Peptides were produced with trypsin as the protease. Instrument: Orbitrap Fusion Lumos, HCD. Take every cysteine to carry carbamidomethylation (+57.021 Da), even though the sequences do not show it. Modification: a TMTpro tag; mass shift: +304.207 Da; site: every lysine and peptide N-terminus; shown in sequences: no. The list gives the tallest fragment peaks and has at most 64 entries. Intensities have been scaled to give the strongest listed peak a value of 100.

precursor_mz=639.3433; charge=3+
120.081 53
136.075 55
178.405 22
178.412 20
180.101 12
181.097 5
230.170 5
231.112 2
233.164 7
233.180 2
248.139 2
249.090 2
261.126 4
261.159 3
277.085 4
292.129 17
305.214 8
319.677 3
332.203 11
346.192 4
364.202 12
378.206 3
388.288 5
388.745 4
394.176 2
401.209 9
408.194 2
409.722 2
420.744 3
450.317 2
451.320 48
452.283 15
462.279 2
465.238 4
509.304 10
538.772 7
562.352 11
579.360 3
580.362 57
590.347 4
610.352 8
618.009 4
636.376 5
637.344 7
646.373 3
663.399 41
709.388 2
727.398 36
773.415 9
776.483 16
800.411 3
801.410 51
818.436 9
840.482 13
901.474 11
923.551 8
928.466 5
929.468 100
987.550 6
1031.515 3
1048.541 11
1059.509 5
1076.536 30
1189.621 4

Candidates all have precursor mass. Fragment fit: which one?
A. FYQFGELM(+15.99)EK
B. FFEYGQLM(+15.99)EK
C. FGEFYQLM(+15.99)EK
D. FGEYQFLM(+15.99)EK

D, i.e. FGEYQFLM(+15.99)EK.

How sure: 0.99
Assignments: 451.320 y1, 580.362 y2, 727.398 y3, 364.202 y3++, 840.482 y4, 420.744 y4++, 987.550 y5, 452.283 b1, 509.304 b2, 801.410 b4, 929.468 b5, 1076.536 b6, 1189.621 b7, 562.352 y2-H2O, 663.399 y3-CH4SO, 709.388 y3-H2O, 332.203 y3-CH4SO++, 776.483 y4-CH4SO, 388.745 y4-CH4SO++, 923.551 y5-CH4SO, 1059.509 b6-NH3, 610.352 a3, 773.415 a4, 901.474 a5, 1048.541 a6, 618.009 precursor-CH4SO+++, 233.164 FL-CO internal, 249.090 M(+15.99)E-CO internal, 261.126 LM(+15.99) internal, 261.159 FL internal, 277.085 M(+15.99)E internal, 292.129 YQ internal, 408.194 FLM(+15.99) internal, 120.081 Imm-F, 136.075 Imm-Y, 305.214 whole tag